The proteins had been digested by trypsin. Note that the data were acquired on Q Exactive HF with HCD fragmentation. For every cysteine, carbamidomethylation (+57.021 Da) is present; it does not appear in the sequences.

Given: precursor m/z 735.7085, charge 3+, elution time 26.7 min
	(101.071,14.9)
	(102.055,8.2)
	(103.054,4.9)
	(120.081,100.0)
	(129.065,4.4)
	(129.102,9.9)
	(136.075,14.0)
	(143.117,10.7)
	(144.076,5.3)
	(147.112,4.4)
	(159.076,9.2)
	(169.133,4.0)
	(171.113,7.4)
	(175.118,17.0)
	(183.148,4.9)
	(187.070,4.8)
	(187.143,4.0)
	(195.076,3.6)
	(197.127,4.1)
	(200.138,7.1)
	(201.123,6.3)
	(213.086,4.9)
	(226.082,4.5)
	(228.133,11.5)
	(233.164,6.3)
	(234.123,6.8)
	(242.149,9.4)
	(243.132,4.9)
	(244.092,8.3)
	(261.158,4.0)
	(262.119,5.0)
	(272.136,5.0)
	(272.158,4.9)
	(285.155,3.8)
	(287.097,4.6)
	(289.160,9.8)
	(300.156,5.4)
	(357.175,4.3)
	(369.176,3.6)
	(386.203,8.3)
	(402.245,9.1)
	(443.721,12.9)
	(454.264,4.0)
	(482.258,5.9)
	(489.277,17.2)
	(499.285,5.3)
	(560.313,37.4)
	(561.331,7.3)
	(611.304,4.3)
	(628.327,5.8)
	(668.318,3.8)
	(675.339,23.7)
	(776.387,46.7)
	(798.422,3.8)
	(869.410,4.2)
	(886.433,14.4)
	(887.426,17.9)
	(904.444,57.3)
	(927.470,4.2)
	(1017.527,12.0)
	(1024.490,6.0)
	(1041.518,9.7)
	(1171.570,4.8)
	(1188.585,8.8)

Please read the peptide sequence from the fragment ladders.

The precursor ion at m/z 735.7085 carries charge 3+, so its neutral mass is 2204.104 Da.

In the y series, reading runs from the C-terminus and begins at water plus a proton (19.018):
y1 175.118: +156.100 = R
y2 289.160: +114.042 = N
y3 402.245: +113.085 = L/I
y4 489.277: +87.032 = S
y5 560.313: +71.036 = A
y6 675.339: +115.026 = D
y7 776.387: +101.048 = T
y8 904.444: +128.057 = Q
y9 1017.527: +113.083 = L/I
Remaining mass between the last y ion and MH+: 1187.58 = a gap, not read here

Here is the b series, read from the N-terminus and starting from a proton (1.007):
b2 159.076: +158.069 = tentatively A + S, or G + T, order unknown
b3 272.158: +113.082 = L/I
b4 386.203: +114.045 = N
b5 499.285: +113.082 = L/I
b6 628.327: +129.042 = E
b(n) 927.470: +299.143 = a gap, not read here
b(n) 1041.518: +114.048 = N
b(n) 1188.585: +147.067 = F

Combined: <158.069>LNLE<299.143>NFLQTDASLNR. These steps give only the mass of each gap. L stands for leucine or isoleucine, which have the same mass.

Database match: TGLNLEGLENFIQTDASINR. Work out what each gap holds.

158.069: TG, 158.069 by calculation
299.143: GLE, 299.148 by calculation
Calculated mass 2204.107 Da; observed 2204.104 Da.

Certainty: 99%
Fragment annotation:
y(1): 175.118
y(2): 289.160
y(3): 402.245
y(4): 489.277
y(5): 560.313
y(6): 675.339
y(7): 776.387
y(8): 904.444
y(9): 1017.527
b(2): 159.076
b(3): 272.158
b(4): 386.203
b(5): 499.285
b(6): 628.327
b(9): 927.470
b(10): 1041.518
b(11): 1188.585
y(2)-NH3: 272.136
y(8)-H2O: 886.433
y(8)-NH3: 887.426
y(8)-H2O^2: 443.721
b(4)-NH3: 369.176
b(5)-NH3: 482.258
b(6)-NH3: 611.304
b(7)-NH3: 668.318
b(10)-NH3: 1024.490
internal GL-CO: 143.117
internal GL: 171.113
internal EG: 187.070
internal LN-CO: 200.138
internal SI: 201.123
internal EN-H2O: 226.082
internal LN: 228.133
internal FI-CO: 233.164
internal NF-CO: 234.123
internal IQ: 242.149
internal LE: 243.132
internal EN: 244.092
internal FI: 261.158
internal NF: 262.119
internal GLN: 285.155
internal LEG: 300.156
internal NLE: 357.175
imm Q: 101.071
imm E: 102.055
imm F: 120.081